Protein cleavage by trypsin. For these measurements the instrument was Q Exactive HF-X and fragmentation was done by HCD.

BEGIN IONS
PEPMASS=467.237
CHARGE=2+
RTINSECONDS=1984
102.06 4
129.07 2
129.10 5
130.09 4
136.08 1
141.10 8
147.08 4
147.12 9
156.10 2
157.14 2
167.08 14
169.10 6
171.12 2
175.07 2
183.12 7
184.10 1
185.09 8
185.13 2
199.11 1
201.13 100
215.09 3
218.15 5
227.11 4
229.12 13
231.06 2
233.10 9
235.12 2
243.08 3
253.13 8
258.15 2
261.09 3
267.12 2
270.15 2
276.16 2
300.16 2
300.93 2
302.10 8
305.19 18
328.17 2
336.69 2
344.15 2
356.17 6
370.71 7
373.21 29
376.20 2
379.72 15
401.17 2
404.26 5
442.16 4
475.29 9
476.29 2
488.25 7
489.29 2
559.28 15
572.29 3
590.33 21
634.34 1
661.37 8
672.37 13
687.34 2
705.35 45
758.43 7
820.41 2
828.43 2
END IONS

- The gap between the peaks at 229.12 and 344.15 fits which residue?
  With a residue mass of 115.03, aspartate (D) matches the gap of 115.03.

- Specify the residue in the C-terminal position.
  Residue: lysine (K).

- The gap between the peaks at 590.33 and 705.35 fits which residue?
  Observed difference: 115.02. Matching residue: aspartate (D). Residue mass: 115.03.

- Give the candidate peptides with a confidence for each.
  DLDDAVSAK [0.99]

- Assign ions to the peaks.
  201.13 [a2]; 705.35 [y7]; 590.33 [y6]; 305.19 [y3]; 229.12 [b2]; 147.12 [y1]; 475.29 [y5]; 302.10 [internal DDA]; 129.10 [y1-H2O]; 404.26 [y4]; 218.15 [y2]; 130.09 [y1-NH3]; 401.17 [internal DDAV]; 687.34 [y7-H2O]; 171.12 [internal AV]; 344.15 [b3]; 231.06 [internal DD]; 258.15 [internal AVS]

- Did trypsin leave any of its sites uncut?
  Zero.

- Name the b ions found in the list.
  b2 and b3.

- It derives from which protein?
  Ribonuclease R (rnr, A0A1D2JW07, Brochothrix thermosphacta), residues 269 to 277.